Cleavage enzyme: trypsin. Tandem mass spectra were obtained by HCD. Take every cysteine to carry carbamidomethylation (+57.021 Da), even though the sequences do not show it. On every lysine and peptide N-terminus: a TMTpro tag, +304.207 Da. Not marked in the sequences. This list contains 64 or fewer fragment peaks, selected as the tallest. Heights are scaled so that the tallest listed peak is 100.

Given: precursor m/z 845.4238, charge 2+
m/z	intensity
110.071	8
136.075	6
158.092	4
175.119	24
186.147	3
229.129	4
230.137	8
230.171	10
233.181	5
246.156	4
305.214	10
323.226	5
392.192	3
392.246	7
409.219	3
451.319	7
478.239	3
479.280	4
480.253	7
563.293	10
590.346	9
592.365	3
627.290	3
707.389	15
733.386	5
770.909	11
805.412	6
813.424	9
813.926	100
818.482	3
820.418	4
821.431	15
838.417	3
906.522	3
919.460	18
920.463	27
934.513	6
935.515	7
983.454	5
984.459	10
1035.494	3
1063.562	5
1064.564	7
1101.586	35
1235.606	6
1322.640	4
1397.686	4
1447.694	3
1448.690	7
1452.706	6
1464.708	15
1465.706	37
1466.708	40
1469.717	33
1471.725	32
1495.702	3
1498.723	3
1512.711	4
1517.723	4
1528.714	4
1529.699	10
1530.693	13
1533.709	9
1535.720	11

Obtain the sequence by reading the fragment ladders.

With a charge of 2+, the precursor at m/z 845.4238 amounts to 1688.833 Da as a neutral molecule.

From a start of water plus a proton (19.018), the y ions read from the C-terminal end:
y1 175.119: +156.101 = R
y2 246.156: +71.037 = A
y3 409.219: +163.063 = Y
y4 480.253: +71.034 = A
y5 627.290: +147.037 = M(+15.99)
y 983.454: +356.164 = an open gap
From the last y ion to the whole peptide (MH+): 706.39 = an open gap

The b-ion series, read from the N-terminus, with a start of 1.007 (one proton):
b1 392.246: +391.239 = S with the terminal +304.21
b2 479.280: +87.034 = S
b3 592.365: +113.085 = L/I
b4 707.389: +115.024 = D
b5 821.431: +114.042 = N
b6 934.513: +113.082 = L/I
b7 1063.562: +129.049 = E

Calculated mass 1688.836 Da; matched peptide SSLDNIEM[Oxidation]AYAR. The mass differences alone cannot distinguish L from I.

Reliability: confident
Identified fragments:
y(1): 175.119
y(8)-CH4SO: 919.460
b(5): 821.431
b(4): 707.389
y(5)-CH4SO: 563.293
tag ion: 305.214
precursor-CH4SO(2+): 813.424
y(4): 480.253
b(6) M+1: 935.515
b(1): 392.246
b(6): 934.513
Imm-Y: 136.075
y(8): 983.454
b(7): 1063.562
y(2)-NH3: 229.129
y(1)-NH3: 158.092
b(2): 479.280
y(2): 246.156
a(6): 906.522
b(3): 592.365
y(5): 627.290
y(3)-NH3: 392.192
b(11)-NH3: 1498.723
y(3): 409.219